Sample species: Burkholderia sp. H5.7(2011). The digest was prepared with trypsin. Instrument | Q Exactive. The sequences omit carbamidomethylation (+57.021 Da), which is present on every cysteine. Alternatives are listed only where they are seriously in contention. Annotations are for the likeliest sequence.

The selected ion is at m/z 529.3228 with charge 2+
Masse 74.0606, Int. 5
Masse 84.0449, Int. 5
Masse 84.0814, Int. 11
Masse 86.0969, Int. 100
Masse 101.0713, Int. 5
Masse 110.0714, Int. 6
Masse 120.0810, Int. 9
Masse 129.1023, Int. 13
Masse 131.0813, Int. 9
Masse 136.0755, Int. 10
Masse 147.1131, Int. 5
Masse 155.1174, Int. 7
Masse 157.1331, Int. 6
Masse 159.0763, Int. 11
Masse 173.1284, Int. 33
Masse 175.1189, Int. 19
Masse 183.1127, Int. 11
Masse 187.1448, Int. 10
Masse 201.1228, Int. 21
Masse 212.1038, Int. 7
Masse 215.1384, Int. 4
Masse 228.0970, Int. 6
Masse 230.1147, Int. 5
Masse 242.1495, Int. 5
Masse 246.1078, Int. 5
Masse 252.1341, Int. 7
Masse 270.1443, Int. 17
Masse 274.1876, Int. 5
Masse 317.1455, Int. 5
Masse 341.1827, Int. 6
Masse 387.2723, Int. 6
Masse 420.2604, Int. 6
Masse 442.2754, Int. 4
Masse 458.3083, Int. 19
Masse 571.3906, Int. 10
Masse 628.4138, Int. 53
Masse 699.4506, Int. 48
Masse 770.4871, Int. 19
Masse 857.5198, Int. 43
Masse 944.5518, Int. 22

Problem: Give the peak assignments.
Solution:
175.1189 y1
274.1876 y2
387.2723 y3
458.3083 y4
571.3906 y5
628.4138 y6
699.4506 y7
770.4871 y8
857.5198 y9
944.5518 y10
201.1228 b2
420.2604 y9-H2O++
183.1127 b2-H2O
270.1443 b3-H2O
341.1827 b4-H2O
173.1284 a2
131.0813 SA-CO internal
159.0763 SA internal
212.1038 SAA-H2O internal
228.0970 SSA-H2O internal
230.1147 SAA internal
242.1495 AGL internal
246.1078 SSA internal
317.1455 SSAA internal
86.0969 imm(L/I)

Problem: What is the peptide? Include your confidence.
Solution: LSSAAGLALVR
Reliability: very strong, 99%